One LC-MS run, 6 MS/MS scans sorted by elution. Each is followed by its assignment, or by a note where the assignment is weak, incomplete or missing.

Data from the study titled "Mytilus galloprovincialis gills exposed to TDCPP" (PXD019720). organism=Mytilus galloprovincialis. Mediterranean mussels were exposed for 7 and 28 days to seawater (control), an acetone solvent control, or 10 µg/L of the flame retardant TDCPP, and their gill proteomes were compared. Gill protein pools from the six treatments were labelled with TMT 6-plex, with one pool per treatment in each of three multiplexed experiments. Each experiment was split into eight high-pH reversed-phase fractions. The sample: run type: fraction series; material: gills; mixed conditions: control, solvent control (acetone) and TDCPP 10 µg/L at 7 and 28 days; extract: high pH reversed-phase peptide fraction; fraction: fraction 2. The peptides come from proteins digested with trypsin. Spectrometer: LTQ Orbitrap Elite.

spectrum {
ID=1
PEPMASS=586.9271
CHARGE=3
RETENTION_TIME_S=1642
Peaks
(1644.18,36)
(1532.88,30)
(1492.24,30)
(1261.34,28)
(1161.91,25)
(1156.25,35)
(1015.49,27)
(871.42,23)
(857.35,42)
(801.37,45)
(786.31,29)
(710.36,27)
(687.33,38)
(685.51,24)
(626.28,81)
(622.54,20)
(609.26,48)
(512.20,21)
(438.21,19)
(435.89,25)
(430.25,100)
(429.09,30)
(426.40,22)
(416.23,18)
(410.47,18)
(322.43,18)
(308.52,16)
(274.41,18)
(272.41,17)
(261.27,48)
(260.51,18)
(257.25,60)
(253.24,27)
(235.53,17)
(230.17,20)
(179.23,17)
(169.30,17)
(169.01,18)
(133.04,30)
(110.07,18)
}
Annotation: 626.28 y4, 786.31 y5 +C(+57.02), 857.35 y6 +A, 430.25 b2 +(+229.16)-EA, 687.33 b4 +PC(+57.02), 801.37 b5 +N, 512.20 y3-NH3, 609.26 y4-NH3, 110.07 immonium H, 133.04 immonium C(cam), 230.17 intact tag
Best candidate: (+229.16)-EAPC(+57.02)NTAC(+57.02)PH(+57.02)C(+57.02)R (75%)
Observed mass: 1757.759 Da

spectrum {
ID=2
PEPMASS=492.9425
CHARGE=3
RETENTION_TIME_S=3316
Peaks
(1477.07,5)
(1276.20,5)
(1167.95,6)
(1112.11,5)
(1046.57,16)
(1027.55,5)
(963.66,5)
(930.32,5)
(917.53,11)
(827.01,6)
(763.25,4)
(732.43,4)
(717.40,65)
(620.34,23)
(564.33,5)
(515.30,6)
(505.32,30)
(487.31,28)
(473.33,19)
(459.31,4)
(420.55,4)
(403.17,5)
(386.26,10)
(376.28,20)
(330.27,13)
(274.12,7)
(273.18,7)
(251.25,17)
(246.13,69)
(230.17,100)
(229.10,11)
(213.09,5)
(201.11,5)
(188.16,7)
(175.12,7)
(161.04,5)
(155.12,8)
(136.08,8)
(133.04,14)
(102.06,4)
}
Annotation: 376.28 y1 +K(+229.16), 505.32 y2 +E, 620.34 y3 +D, 717.40 y4 +P, 274.12 b2 +C(+57.02)L, 403.17 b3 +E, 487.31 y2-H2O, 133.04 a1, 246.13 a2, 213.09 internal PD, 102.06 immonium E, 230.17 intact tag
Best candidate: C(+57.02)LEK(+229.16)PDEK(+229.16) (99%)
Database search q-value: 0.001
Observed mass: 1475.806 Da

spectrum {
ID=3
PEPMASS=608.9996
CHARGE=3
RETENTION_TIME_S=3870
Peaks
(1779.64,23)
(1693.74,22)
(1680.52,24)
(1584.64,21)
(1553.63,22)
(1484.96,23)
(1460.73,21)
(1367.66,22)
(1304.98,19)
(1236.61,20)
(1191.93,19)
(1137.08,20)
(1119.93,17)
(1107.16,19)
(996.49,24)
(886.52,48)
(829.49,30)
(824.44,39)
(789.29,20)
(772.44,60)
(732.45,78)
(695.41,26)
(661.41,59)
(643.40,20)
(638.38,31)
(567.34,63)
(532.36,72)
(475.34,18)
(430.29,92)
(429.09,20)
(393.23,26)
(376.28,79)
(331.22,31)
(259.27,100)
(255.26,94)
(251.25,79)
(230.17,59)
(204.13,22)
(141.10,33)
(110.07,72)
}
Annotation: 376.28 y1 +K(+229.16), 475.34 y2 +V, 532.36 y3 +G, 661.41 y4 +E, 732.45 y5 +A, 829.49 y6 +P, 886.52 y7 +G, 331.22 b1 +(+229.16)-T, 430.29 b2 +V, 567.34 b3 +H, 638.38 b4 +A, 695.41 b5 +G, 824.44 b6 +E, 996.49 b8 +N(+0.98)G, 643.40 y4-H2O, 110.07 immonium H, 230.17 intact tag
Best candidate: (+229.16)-TVHAGEN(+0.98)GPAEGVK(+229.16) (90%)
Observed mass: 1823.977 Da

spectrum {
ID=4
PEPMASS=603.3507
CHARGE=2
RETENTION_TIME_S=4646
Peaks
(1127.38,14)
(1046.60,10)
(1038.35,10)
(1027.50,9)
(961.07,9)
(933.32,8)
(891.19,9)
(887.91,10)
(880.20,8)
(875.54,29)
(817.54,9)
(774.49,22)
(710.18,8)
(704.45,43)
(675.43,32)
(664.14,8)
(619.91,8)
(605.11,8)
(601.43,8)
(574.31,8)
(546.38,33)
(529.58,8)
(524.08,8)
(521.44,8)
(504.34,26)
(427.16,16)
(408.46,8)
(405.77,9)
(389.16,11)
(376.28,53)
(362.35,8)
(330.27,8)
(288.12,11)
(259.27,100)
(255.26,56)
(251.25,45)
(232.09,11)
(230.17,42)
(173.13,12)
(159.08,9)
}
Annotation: 376.28 y1 +K(+229.16), 504.34 y2 +Q, 704.45 y4 +SI, 817.54 y5 +I, 159.08 b2 +TG, 288.12 b3 +E, 389.16 b4 +T, 230.17 intact tag
Best candidate: TGETISIQK(+229.16) (99%)
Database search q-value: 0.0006
Observed mass: 1204.687 Da

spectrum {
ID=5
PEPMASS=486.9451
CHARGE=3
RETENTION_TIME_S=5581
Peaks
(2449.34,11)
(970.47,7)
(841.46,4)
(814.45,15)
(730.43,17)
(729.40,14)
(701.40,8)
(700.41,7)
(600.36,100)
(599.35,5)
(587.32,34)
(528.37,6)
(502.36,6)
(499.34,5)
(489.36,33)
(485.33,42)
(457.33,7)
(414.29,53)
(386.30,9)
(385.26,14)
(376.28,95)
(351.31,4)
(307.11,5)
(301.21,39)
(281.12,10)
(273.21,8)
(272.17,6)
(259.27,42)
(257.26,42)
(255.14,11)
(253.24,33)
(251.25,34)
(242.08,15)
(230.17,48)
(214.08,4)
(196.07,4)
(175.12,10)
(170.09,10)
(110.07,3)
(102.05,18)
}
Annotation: 376.28 y1 +K(+229.16), 489.36 y2 +I, 730.43 y5 +GS(-18.01)D, 301.21 b1 +(+229.16)-A, 414.29 b2 +L, 485.33 b3 +A, 600.36 b4 +D, 729.40 b5 +E, 970.47 b8 +GS(-18.01)D, 841.46 y6-H2O, 273.21 a1, 386.30 a2, 457.33 a3, 701.40 a5, 242.08 internal GS(-18.01)D, 102.05 immonium E, 230.17 intact tag
Best candidate: (+229.16)-ALADEGS(-18.01)DIK(+229.16) (80%); else (+229.16)-ALADEGSD(-18.01)IK(+229.16) (10%)
The fragments leave the site open.
Observed mass: 1457.813 Da

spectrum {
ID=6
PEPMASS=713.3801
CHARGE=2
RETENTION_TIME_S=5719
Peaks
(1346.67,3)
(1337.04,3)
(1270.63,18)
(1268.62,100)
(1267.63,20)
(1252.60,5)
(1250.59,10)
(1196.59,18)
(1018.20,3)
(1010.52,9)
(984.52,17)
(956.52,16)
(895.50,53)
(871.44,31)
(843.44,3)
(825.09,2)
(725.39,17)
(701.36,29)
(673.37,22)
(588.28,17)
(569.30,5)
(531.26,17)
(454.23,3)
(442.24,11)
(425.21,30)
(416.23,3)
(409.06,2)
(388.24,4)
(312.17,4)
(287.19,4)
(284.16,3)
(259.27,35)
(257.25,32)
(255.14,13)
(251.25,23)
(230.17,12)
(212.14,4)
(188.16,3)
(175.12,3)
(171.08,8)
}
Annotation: 175.12 y1 +R, 442.24 y4 +P(+15.99)GP, 725.39 y7 +P(+15.99)GL, 895.50 y9 +GL, 1010.52 y10 +D, 287.19 b1 +(+229.16)-G, 416.23 b2 +E, 531.26 b3 +D, 588.28 b4 +G, 701.36 b5 +L, 871.44 b7 +P(+15.99)G, 984.52 b8 +L, 255.14 y2-NH3, 312.17 y3-NH3, 425.21 y4-NH3, 388.24 a2, 673.37 a5, 843.44 a7, 956.52 a8, 171.08 internal P(+15.99)G, 284.16 internal GLP(+15.99), 454.23 internal P(+15.99)GLP(+15.99)G, 230.17 intact tag
Best candidate: (+229.16)-GEDGLP(+15.99)GLP(+15.99)GPR (75%)
Observed mass: 1424.746 Da